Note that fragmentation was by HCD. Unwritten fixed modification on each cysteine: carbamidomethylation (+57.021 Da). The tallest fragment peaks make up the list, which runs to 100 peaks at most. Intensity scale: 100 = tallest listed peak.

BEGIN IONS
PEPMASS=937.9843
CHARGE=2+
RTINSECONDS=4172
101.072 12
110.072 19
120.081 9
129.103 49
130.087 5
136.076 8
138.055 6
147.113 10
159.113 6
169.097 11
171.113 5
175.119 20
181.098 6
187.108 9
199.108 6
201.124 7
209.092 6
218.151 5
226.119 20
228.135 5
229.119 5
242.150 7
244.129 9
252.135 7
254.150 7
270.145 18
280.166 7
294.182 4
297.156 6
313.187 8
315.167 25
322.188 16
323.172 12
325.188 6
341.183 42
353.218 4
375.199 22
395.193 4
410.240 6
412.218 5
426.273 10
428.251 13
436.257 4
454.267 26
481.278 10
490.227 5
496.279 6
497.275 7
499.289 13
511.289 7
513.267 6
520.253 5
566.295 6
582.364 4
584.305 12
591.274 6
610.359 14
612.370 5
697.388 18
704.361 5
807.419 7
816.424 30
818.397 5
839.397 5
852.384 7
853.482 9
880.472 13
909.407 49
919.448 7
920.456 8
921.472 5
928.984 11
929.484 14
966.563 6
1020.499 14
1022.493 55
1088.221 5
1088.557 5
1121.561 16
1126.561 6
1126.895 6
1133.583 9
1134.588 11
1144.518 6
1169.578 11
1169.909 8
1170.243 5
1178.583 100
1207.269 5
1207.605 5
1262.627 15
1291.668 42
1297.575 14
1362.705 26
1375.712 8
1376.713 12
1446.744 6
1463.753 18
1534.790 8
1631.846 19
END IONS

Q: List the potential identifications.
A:
1. DKPATAIGVIGNFTDAER (0.99)

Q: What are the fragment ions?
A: 120.081: imm F, 169.097: int. PA, 171.113: int. IG, 175.119: y1, 226.119: b2-H2O, 242.150: int. AIG, 244.129: b2, 252.135: int. PAT-H2O, 270.145: int. PAT, 313.187: a3, 323.172: b3-H2O, 341.183: b3, 375.199: y3, 395.193: b4-NH3, 412.218: b4, 454.267: int. PATAI, 490.227: y4, 511.289: int. PATAIG, 513.267: b5, 566.295: b6-H2O, 584.305: b6, 591.274: y5, 697.388: b7, 807.419: y16-H2O++, 816.424: y16++, 852.384: y7, 853.482: b9, 880.472: y17++, 909.407: y8, 928.984: prec-H2O++, 929.484: prec-H2O++ isotope, 966.563: b10, 1022.493: y9, 1121.561: y10, 1178.583: y11, 1291.668: y12, 1362.705: y13, 1463.753: y14, 1534.790: y15, 1631.846: y16

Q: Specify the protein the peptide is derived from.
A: Kinesin-1 heavy chain (KIF5B, P33176), residues 401 to 418.

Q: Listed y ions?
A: y1, y3, y4, y5, y7, y8, y9, y10, y11, y12, y13, y14, y15, y16 and y17.

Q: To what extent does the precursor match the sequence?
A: The m/z should be 937.9840 in theory, so the error is +0.3 ppm.